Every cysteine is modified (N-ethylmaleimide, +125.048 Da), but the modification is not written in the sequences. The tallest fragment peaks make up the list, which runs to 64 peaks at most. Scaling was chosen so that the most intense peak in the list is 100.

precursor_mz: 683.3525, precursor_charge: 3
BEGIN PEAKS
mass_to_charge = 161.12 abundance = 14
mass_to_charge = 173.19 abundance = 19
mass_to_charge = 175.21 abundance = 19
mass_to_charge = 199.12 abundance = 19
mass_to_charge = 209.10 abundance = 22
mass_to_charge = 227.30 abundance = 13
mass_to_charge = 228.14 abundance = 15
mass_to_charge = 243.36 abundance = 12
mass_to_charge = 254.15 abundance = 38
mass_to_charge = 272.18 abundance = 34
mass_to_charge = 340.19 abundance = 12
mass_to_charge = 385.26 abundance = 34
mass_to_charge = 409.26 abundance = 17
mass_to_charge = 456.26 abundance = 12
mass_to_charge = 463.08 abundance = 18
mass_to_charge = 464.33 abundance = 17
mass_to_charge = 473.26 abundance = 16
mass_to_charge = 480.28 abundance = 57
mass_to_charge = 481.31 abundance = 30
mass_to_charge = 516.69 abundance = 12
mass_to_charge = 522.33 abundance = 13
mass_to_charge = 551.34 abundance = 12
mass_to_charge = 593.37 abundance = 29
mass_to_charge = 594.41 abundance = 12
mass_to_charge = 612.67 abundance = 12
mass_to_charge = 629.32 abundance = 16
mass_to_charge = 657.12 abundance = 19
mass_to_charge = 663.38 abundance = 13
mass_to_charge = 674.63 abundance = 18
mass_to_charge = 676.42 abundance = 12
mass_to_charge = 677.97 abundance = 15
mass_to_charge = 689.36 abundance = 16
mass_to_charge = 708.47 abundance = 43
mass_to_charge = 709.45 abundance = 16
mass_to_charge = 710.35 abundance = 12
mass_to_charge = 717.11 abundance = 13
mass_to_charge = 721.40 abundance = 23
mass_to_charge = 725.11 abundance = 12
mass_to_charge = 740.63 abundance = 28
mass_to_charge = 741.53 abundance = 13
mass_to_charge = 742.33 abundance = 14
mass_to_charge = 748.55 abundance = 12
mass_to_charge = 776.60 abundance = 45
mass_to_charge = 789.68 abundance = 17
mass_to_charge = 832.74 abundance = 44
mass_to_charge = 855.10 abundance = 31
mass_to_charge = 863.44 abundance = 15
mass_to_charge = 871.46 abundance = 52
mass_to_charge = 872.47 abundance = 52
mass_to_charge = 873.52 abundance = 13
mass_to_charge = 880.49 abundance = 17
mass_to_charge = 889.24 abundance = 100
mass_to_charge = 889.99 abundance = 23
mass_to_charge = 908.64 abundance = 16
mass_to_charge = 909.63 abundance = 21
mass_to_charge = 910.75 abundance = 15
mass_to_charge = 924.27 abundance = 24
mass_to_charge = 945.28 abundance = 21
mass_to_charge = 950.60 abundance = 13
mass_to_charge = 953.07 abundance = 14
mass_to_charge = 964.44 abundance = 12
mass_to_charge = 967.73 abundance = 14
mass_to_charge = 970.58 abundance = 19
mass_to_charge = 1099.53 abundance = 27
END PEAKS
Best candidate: [Acetyl]-TQLIAHDKEVYDIAFSR (0.85)
Chemical formula: C92H142N24O29; Matched intensity: 43%; Cleavages seen: 12 of 16; Measured neutral mass: 2047.036 Da; Residues whose order the peaks leave open: I4-A5, H6-K8, F15-S16
Marked peaks: 175.21 y1; 409.26 y3; 480.28 y4; 593.37 y5; 708.47 y6; 871.46 y7; 970.58 y8; 1099.53 y9; 740.63 y12^2; 832.74 y14^2; 889.24 y15^2; 953.07 y16^2; 272.18 b2; 385.26 b3; 254.15 b2-H2O; 551.34 b5-H2O; 689.36 b6-NH3; 594.41 y5+i; 709.45 y6+i

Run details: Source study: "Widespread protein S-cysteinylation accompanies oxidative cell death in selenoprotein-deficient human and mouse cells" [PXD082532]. Organisms in this study: Homo sapiens and Mus musculus. The study asks whether disrupting selenocysteine metabolism upstream of GPX4 drives oxidative cell death, measuring protein S-cysteinylation. PSTK-knockout human HT-1080 cells and Txnrd1-knockout mouse Pfa1 cells were treated with or without buthionine sulfoximine to deplete glutathione, in the presence of liproxstatin-1, and cysteinylated, NEM-capped and unmodified cysteines were quantified in the same run. The sample: extract: in-gel tryptic digest. Cleaved with trypsin. Setup: Orbitrap Fusion Lumos, HCD. Fragments were measured at unit resolution, so match them within 0.5 m/z.